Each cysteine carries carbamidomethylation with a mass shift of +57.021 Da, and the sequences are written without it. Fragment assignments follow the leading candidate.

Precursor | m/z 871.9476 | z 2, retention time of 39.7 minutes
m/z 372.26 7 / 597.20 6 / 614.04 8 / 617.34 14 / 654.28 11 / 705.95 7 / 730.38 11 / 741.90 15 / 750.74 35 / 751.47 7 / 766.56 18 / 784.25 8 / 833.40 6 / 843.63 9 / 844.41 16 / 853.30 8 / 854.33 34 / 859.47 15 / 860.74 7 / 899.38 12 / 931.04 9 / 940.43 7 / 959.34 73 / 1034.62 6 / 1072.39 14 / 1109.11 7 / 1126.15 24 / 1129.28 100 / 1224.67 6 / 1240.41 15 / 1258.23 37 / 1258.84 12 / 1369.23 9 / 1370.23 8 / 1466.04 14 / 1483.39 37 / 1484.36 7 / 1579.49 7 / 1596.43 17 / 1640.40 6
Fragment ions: 597.20 = b5-NH3+ | 614.04 = b5+ | 617.34 = y5+ | 654.28 = b6-NH3+ | 730.38 = y6+ | 741.90 = y13-H2O++ | 750.74 = y13++ | 784.25 = b7+ | 844.41 = y7+ | 899.38 = b8+ | 959.34 = y8+ | 1072.39 = y9+ | 1126.15 = b10+ | 1129.28 = y10+ | 1240.41 = y11-H2O+ | 1258.23 = y11+ | 1483.39 = b13+ | 1484.36 = b13+ isotope | 1579.49 = b14-NH3+ | 1596.43 = b14+
Proposed peptide: IENQEGLDNIDEILK (99%)
Share of listed intensity explained: 70%
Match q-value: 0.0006
Observed mass: 1741.881 Da
Order not shown by the fragments: I1-E2, N3-Q4, D11-I13

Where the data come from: Sample source (organism): Trichococcus patagoniensis. The sample: strain: DSM 18806T; material: cells; treatment: growth at 30 °C; extract: French press lysate, in-gel tryptic digest; fraction: gel slice a. Digestion: trypsin. The instrument in this experiment was LTQ Orbitrap; ions were fragmented by CID. Low-resolution MS/MS; allow 0.5 m/z on fragment masses.